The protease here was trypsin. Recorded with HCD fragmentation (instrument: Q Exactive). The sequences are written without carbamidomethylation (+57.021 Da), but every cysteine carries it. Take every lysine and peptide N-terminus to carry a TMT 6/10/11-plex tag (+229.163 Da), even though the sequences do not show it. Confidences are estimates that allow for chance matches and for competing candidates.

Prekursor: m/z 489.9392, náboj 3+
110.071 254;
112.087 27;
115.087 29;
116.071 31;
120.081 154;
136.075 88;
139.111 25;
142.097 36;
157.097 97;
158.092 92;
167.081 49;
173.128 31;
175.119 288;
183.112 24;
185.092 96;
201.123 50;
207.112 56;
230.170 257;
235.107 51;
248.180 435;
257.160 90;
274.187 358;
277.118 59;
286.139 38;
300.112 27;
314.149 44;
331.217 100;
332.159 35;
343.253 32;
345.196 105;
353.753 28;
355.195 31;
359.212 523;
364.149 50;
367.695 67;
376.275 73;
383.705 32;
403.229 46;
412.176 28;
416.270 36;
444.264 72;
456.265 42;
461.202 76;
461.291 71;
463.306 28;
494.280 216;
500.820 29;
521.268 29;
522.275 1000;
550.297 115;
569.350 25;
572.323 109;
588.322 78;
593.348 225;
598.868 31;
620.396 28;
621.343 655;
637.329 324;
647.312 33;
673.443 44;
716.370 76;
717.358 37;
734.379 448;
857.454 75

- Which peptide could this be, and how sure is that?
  {"EYVLPSFEVR": "99%"}

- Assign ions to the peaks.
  [(175.119, "y1"), (274.187, "y2"), (403.229, "y3"), (550.297, "y4"), (637.329, "y5"), (734.379, "y6"), (367.695, "y6^2"), (359.212, "b1"), (522.275, "b2"), (621.343, "b3"), (158.092, "y1-NH3"), (257.160, "y2-NH3"), (716.370, "y6-H2O"), (717.358, "y6-NH3"), (331.217, "a1"), (494.280, "a2"), (593.348, "a3"), (157.097, "int. PS-CO"), (167.081, "int. PS-H2O"), (185.092, "int. PS"), (207.112, "int. SF-CO"), (235.107, "int. SF"), (277.118, "int. FE"), (314.149, "int. PSF-H2O"), (332.159, "int. PSF"), (364.149, "int. SFE"), (461.202, "int. PSFE"), (112.087, "imm(R-NH3)"), (120.081, "imm(F)"), (136.075, "imm(Y)"), (230.170, "whole tag")]

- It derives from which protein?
  Complement C3 (C3, P01027), residues 227 to 236.